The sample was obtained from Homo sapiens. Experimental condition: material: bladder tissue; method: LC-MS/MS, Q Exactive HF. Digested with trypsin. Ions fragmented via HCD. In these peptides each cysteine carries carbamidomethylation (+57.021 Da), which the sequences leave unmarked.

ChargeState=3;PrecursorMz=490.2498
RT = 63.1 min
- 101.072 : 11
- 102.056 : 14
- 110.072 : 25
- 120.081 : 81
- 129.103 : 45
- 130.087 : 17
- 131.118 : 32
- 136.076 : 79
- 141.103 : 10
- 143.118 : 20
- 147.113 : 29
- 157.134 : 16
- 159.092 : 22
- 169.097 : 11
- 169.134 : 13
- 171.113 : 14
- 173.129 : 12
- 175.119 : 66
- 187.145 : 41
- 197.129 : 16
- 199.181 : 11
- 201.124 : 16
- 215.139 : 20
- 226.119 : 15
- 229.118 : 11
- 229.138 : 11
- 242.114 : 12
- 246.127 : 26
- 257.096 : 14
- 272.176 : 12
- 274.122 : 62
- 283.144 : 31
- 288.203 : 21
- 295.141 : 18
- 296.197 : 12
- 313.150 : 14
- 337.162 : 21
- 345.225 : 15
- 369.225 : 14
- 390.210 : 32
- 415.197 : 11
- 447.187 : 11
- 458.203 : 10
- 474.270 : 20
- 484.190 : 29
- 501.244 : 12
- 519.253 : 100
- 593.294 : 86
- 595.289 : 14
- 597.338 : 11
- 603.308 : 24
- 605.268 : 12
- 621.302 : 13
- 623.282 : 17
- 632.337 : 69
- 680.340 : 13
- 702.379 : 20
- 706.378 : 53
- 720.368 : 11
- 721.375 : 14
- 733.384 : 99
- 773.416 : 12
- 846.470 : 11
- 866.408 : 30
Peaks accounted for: y4 519.253, y6 733.384, imm F 120.081, imm Y 136.076, y5 632.337, y1 175.119, y3 390.210, a2 283.144, b6 623.282, internal GPA 226.119, imm E 102.056, internal SGPA 313.150, a6 595.289, y4-H2O 501.244, internal SGP 242.114, b6-H2O 605.268, y7 846.470
ID: YFSGPAITLENTR [highly likely]
Chemical formula: C66H101N17O21; Theoretical neutral mass: 1467.7358 Da; Mass error: -5.6 ppm; Cleavages seen: 6 of 12; Measured neutral mass: 1467.728 Da; Order taken from the database: Y1-A6, N11-T12